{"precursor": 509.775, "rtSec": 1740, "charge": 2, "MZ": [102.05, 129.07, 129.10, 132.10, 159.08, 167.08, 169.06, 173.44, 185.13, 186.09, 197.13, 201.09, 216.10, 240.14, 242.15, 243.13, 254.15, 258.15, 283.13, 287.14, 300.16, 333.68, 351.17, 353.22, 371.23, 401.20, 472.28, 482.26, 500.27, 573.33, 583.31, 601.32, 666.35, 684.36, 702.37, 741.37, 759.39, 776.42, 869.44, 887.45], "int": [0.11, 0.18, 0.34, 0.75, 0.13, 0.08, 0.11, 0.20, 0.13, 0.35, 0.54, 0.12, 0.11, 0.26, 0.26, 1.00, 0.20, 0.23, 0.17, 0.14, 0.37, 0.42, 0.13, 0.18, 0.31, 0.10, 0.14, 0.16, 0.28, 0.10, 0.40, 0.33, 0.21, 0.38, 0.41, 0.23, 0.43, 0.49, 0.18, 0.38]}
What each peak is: 132.10 (y1), 258.15 (b2), 371.23 (b3), 500.27 (b4), 601.32 (b5), 702.37 (b6), 759.39 (b7), 887.45 (b8), 242.15 (y2-H2O), 243.13 (y2-NH3), 300.16 (y3-NH3), 401.20 (y4-NH3), 240.14 (b2-H2O), 353.22 (b3-H2O), 482.26 (b4-H2O), 583.31 (b5-H2O), 684.36 (b6-H2O), 741.37 (b7-H2O), 869.44 (b8-H2O), 472.28 (a4), 573.33 (a5), 159.08 (internal-TG), 186.09 (internal-GQ), 287.14 (internal-TGQ), 102.05 (imm. E)
Putative IDs:
1) KEIETTGQI - 0.98
Modified residues: none
Molecular formula: C43H75N11O17
Theoretical neutral mass: 1017.5342 Da
Matched intensity: 69%
Protein's organism: Homo sapiens
Observed mass: 1017.535 Da

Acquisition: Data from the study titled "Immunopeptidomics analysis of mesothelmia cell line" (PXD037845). organism=Homo sapiens. The peptides were not produced by a protease digestion step. MS/MS acquired on Orbitrap Fusion.